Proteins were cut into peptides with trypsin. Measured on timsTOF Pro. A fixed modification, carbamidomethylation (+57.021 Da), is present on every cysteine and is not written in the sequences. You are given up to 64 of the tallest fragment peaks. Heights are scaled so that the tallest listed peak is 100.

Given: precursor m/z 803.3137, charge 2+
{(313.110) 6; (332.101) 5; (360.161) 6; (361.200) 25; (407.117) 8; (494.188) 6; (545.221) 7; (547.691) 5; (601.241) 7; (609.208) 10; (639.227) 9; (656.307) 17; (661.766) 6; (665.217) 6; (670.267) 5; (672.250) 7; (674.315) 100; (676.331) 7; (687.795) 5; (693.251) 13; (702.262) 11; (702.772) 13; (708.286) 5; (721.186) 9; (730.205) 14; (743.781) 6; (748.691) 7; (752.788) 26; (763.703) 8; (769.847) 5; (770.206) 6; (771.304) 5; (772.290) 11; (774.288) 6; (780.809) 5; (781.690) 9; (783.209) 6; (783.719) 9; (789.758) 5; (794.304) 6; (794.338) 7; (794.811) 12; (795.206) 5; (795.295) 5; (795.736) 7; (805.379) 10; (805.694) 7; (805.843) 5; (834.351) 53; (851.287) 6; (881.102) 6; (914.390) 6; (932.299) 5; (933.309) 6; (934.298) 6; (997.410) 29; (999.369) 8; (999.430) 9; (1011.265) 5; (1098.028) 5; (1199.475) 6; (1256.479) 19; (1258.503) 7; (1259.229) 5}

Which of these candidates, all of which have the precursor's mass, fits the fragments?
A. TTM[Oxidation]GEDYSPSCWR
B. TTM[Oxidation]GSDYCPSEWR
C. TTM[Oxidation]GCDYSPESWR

B
For the b and y ions, the match counts are 5 for A, 12 for B and 7 for C.

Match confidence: almost certain
Annotation:
  361.200 y2
  407.117 internal M[Oxidation]GSD
  494.188 b5
  609.208 b6
  656.307 y5-H2O
  670.267 y11-CH4SO²⁺
  674.315 y5
  693.251 y11-H2O²⁺
  702.262 y11²⁺
  743.781 y12-H2O²⁺
  752.788 y12²⁺
  772.290 b7
  794.304 p-H2O²⁺
  794.811 p-NH3²⁺
  834.351 y6
  932.299 b8
  933.309 b8 M+1
  997.410 y7
  1199.475 y9
  1256.479 y10